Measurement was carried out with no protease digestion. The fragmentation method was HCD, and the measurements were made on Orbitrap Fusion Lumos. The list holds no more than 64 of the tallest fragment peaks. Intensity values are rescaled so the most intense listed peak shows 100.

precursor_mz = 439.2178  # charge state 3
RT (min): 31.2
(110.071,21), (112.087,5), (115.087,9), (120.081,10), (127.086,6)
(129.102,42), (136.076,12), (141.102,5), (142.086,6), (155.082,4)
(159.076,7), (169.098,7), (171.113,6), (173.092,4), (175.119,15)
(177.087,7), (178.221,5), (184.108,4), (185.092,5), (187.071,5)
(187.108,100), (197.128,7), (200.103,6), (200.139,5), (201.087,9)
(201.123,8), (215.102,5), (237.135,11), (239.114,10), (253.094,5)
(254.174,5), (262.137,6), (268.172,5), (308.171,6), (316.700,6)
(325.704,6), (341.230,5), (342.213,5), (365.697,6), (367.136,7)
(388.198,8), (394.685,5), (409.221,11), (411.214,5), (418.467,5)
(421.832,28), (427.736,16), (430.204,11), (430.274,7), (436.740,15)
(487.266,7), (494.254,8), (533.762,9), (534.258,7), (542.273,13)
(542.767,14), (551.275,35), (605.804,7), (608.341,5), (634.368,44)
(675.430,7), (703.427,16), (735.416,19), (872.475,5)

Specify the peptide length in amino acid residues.
11 residues long.

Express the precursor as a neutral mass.
By the relation M = (m/z − 1.00728) × 3, M is 1314.632 Da.

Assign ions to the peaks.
{"175.119": "y1", "409.221": "y3", "634.368": "y5", "735.416": "y6", "872.475": "y7", "436.740": "y7^2", "494.254": "y8^2", "551.275": "y9^2", "215.102": "b2", "427.736": "y7-H2O^2", "542.273": "y9-H2O^2", "542.767": "y9-NH3^2", "187.108": "a2", "239.114": "int. HT", "253.094": "int. DH", "367.136": "int. NDH", "110.071": "immonium H", "112.087": "immonium R-NH3", "120.081": "immonium F"}

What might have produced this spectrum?
DVNDHTPKFSR [near certain]